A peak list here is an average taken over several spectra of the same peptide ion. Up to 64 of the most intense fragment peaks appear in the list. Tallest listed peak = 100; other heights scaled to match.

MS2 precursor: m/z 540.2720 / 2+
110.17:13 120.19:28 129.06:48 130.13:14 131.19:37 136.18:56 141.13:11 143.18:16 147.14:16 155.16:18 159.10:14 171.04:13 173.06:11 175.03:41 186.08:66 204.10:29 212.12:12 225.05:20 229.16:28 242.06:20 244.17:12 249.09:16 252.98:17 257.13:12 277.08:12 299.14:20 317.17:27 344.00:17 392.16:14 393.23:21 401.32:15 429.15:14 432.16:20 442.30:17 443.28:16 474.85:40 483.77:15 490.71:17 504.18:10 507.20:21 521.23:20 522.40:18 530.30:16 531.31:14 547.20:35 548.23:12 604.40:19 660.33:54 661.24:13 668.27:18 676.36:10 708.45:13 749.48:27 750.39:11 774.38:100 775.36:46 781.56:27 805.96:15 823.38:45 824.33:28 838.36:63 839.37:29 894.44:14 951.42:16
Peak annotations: b2 129.06 | Y immonium 136.18 | y1 147.14 | b3 186.08 | y2 204.10 | a4 229.16 | b4 257.13 | y3-H2O 299.14 | y3 317.17 | y4 432.16 | y5 547.20 | y5 isotope 548.23 | y6 660.33 | y6 isotope 661.24 | y7 823.38 | y7 isotope 824.33 | y8 894.44 | y9 951.42
Putative peptide: GAGAYIDDIGK [very strong, 99%]
Formula: C47H74N12O17
Explained intensity: 35%
Bond coverage: 9 of 10

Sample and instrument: Sample: Zea mays. The data were collected using HCD fragmentation. Expect fragment mass errors of up to 0.5 m/z.